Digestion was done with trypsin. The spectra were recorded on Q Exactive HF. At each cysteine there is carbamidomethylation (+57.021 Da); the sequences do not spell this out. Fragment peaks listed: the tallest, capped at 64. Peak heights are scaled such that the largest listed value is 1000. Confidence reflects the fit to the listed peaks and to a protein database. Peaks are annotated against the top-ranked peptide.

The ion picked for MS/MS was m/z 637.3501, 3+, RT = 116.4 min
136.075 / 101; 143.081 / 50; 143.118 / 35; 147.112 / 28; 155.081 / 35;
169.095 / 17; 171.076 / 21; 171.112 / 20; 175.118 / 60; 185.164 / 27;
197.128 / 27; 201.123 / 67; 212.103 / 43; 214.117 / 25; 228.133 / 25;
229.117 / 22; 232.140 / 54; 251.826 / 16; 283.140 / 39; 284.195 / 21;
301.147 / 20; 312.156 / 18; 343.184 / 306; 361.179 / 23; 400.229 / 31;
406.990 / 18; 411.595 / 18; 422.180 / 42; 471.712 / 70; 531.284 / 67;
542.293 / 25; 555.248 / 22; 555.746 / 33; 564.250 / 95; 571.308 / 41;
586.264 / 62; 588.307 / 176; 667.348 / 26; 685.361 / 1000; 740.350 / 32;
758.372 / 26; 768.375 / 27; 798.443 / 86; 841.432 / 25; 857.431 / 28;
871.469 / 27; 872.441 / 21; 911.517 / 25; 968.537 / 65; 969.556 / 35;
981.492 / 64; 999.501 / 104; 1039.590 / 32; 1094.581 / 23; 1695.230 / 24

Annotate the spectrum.
y1 +R 175.118, y2 +G 232.140, y3 +E 361.179, y5 +GL 531.284, y6 +G 588.307, y7 +P 685.361, y7++ 343.184, y8 +L 798.443, y9 +L 911.517, y10 +G 968.537, y11 +A 1039.590, b2 +AA 143.081, b3 +A 214.117, b4 +S 301.147, b7 +AGL 542.293, b9 +SE 758.372, b10 +L 871.469, b12 +AG 999.501, y7-H2O 667.348, b4-H2O 283.140, b9-H2O 740.350, b12-H2O 981.492, b13-H2O 1094.581, internal-GL-CO 143.118, internal-PG 155.081, internal-GL 171.112, internal-LS 201.123, internal-PGG 212.103, internal-GGL 228.133, internal-GLL 284.195

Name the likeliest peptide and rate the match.
AAASAGLSELAGLLPGGLEGR (prob. 99%)

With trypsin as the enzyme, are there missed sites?
None.

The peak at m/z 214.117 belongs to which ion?
It is b3 at m/z 214.117: the first 3 residues (AAA), charge 1+.